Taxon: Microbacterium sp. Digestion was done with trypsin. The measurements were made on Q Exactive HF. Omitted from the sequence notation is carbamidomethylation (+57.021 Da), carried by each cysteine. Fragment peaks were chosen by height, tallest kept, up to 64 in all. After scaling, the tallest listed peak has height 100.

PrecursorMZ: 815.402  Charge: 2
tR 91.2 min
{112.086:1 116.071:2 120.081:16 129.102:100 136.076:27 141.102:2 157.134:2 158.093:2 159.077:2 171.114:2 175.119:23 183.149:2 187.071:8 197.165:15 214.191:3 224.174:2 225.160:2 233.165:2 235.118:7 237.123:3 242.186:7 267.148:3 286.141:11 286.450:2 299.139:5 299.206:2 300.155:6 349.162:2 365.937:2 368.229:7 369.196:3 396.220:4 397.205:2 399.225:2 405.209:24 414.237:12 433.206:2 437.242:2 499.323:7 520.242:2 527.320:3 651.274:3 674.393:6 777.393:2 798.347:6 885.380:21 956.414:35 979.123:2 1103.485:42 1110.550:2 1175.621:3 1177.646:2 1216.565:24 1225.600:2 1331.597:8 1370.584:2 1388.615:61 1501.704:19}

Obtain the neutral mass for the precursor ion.
A neutral mass of 1628.789 Da follows from (m/z − 1.00728) × 2.

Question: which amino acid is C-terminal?
Arginine [R].

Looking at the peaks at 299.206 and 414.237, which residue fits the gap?
The spacing of 115.031 matches aspartate (D), whose residue mass is 115.027.

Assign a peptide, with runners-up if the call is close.
KIGDLFASFMDTER [0.99]

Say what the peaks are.
112.09 = imm(R-NH3), 120.08 = imm(F), 158.09 = y1-NH3, 159.08 = internal AS, 171.11 = internal IG, 175.12 = y1, 214.19 = a2, 224.17 = b2-H2O, 225.16 = b2-NH3, 242.19 = b2, 286.14 = internal IGD, 299.21 = b3, 396.22 = b4-H2O, 397.21 = b4-NH3, 399.23 = internal IGDL, 405.21 = y3, 414.24 = b4, 433.21 = internal GDLF, 499.32 = a5, 520.24 = y4, 527.32 = b5, 651.27 = y5, 674.39 = b6, 798.35 = y6, 885.38 = y7, 956.41 = y8, 1103.49 = y9, 1216.57 = y10, 1225.60 = b11, 1331.60 = y11, 1388.62 = y12, 1501.70 = y13

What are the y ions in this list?
y1, y3, y4, y5, y6, y7, y8, y9, y10, y11, y12 and y13.

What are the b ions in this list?
b2, b3, b4, b5, b6 and b11.